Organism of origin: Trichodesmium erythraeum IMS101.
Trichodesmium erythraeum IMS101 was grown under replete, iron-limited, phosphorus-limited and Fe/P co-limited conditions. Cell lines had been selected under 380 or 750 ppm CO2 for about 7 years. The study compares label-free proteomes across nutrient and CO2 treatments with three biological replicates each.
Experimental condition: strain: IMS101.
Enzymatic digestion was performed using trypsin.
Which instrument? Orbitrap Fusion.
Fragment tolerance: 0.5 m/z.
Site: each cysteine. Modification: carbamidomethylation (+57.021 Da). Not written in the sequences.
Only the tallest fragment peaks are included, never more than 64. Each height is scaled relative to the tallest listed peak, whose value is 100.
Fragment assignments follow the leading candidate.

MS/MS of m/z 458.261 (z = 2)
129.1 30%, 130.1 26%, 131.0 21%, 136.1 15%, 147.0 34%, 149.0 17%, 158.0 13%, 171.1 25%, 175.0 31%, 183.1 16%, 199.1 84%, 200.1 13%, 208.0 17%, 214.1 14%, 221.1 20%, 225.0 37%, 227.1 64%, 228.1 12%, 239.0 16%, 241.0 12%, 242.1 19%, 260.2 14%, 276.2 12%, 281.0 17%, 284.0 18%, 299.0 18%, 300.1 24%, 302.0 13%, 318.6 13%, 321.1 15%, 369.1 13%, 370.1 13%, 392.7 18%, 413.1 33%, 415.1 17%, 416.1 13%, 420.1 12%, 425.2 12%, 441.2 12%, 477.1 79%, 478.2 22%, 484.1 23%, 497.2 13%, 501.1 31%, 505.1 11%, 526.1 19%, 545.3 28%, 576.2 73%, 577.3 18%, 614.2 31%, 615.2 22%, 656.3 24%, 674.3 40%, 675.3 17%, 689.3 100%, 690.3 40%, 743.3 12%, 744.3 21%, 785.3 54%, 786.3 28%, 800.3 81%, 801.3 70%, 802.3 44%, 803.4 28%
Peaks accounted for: y1 147.0, y2 260.2, y5 545.3, y6 674.3, y7 802.3, b2 242.1, b6 656.3, b2-17 225.0, b5-17 526.1, a2 214.1, y6+i 675.3, y7+i 803.4
Peptide call: IQEGDLLK (95%)
Mods: none; Chemical formula: C40H70N10O14; Theoretical neutral mass: 914.5073 Da; Matched intensity: 18%; Cleavages seen: 5 of 7; Protein's organism: Trichodesmium erythraeum; Neutral mass: 914.507 Da; Stretches of unproven order: G4-L6